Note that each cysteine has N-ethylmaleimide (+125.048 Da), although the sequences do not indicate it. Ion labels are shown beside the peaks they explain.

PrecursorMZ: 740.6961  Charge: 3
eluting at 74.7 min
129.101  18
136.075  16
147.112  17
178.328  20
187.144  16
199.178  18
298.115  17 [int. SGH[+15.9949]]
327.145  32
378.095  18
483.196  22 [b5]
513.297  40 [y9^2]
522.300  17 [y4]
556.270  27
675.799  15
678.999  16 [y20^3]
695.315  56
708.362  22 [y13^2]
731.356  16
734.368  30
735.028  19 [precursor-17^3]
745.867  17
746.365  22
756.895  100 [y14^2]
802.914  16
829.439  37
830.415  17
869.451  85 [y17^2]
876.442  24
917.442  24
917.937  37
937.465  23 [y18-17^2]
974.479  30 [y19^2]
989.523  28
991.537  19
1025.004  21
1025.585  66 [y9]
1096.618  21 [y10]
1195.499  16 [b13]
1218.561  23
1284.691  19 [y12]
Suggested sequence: ANSGH[+15.9949]PGAPMGMAPVAHVLFSR, 85%; other, 15%
Mods: oxidation on H5
Elemental formula: C96H150N30O27S2
Theoretical neutral mass: 2219.0728 Da
Share of listed intensity explained: 47%
Measured neutral mass: 2219.066 Da
Order not shown by the fragments: A1-N2, G4-H5, P6-A8, G11-M12, P14-V18, L19-R22

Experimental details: The study covers Yarrowia lipolytica and Rhodotorula toruloides. Sample conditions: strain: IFO0880; material: cells; method: label-free data-dependent acquisition, Orbitrap Fusion Lumos. The digesting enzyme was trypsin. The technique used to fragment the peptides was HCD.